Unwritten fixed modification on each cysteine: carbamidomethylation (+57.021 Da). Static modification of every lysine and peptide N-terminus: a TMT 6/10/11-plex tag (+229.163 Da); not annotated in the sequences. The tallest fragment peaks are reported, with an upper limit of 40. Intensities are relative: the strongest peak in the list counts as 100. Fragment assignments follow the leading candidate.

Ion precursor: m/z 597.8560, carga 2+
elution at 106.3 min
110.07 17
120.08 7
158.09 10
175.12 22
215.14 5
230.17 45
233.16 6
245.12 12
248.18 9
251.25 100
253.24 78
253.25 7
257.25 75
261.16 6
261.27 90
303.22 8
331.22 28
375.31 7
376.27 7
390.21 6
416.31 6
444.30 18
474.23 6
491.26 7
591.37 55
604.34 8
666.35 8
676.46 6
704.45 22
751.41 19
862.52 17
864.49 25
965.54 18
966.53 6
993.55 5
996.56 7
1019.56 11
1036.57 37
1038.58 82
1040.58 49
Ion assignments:
175.12 → y1
390.21 → y4
491.26 → y5
604.34 → y6
751.41 → y7
864.49 → y8
331.22 → b1
444.30 → b2
591.37 → b3
704.45 → b4
862.52 → b6
158.09 → y1-NH3
245.12 → y2-NH3
474.23 → y5-NH3
303.22 → a1
416.31 → a2
676.46 → a4
120.08 → Imm-F
230.17 → intact tag
First choice: TIFITGASR
Match probability: 0.99
Modified residues: only the fixed ones; Chemical formula: C51[13C]4H92N13[15N]O15; Monoisotopic mass: 1193.6971 Da; Precursor error: +0.3 ppm; Backbone bonds with an ion: 7 of 8; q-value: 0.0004; Species: Mytilus galloprovincialis; Measured neutral mass: 1193.697 Da

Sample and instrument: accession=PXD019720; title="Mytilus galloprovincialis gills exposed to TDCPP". Organism(s): Mytilus galloprovincialis. Recorded for this sample: run type: fraction series; material: gills; mixed conditions: control, solvent control (acetone) and TDCPP 10 µg/L at 7 and 28 days; extract: high pH reversed-phase peptide fraction; fraction: fraction 8. The protein sample was treated with trypsin for digestion. Mass spectrometer used: LTQ Orbitrap Elite.